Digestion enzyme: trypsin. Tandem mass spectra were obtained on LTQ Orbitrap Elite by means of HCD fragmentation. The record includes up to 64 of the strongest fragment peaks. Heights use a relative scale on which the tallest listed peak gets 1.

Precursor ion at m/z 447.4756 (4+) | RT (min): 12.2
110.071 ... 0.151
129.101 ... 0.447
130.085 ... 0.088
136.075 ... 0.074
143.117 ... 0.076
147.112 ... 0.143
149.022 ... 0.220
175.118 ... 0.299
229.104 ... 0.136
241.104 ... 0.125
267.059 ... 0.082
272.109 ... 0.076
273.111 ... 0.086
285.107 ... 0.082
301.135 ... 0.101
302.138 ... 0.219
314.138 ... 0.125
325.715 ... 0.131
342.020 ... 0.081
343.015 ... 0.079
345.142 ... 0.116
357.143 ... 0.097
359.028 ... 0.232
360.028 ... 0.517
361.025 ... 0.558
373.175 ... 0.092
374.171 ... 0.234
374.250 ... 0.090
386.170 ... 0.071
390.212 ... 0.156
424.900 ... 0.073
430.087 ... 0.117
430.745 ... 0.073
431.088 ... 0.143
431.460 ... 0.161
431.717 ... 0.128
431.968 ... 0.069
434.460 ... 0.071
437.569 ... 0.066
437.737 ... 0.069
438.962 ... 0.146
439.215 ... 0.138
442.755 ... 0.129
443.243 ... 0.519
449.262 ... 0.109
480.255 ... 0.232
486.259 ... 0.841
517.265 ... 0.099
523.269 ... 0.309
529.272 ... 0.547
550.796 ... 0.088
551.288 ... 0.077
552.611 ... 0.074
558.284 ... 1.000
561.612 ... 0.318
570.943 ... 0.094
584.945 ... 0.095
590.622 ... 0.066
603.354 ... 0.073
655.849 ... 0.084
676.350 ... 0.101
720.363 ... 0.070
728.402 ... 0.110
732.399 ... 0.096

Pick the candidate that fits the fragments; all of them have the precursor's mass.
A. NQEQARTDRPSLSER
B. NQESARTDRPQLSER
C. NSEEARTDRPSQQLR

C. Count the b and y ions that match: 3 for A, 4 for B and 8 for C.

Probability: 99%
Fragment matches: 175.118 is y1, 386.170 is b7-NH3²⁺, 442.755 is y7²⁺, 443.243 is y11³⁺, 486.259 is y12³⁺, 529.272 is y13³⁺, 550.796 is y9²⁺, 558.284 is y14³⁺, 655.849 is y11-NH3²⁺, 720.363 is y12-NH3²⁺, 728.402 is y6